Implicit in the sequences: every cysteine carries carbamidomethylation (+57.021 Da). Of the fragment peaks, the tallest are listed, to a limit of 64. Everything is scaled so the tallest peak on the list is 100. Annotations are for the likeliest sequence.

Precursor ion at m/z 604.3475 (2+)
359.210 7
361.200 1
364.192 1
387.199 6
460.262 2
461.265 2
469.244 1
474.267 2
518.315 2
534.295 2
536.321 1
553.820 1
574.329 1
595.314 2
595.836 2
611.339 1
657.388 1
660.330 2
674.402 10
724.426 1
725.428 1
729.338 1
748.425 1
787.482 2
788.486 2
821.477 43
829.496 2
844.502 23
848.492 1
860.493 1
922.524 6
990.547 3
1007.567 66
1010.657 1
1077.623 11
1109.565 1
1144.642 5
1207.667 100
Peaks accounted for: y2 361.20, y3 460.26, y4 674.40, y5 787.48, y6 844.50, y7 1007.57, y8^2+ 553.82, b3 364.19, b5 534.30, b6 748.43, y7-NH3 990.55, b7-H2O 829.50, prec-NH3^2+ 595.84
Ranked matches:
#1 TVYGLK[+86.0368]VWR, 90%
Mass error: +3.6 ppm
Cleavages seen: 7 of 8
Protein: Large ribosomal subunit protein uL3m (Mrpl3, Q99N95)
Neutral mass: 1206.680 Da
Residues the ladder does not order: W8-R9

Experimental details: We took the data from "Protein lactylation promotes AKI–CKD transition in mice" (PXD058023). Sample from Mus musculus. The sample: material: kidney. Digested with trypsin. These spectra were measured on timsTOF Pro. Fragments with a clear isotope pattern were recalculated as singly charged ions.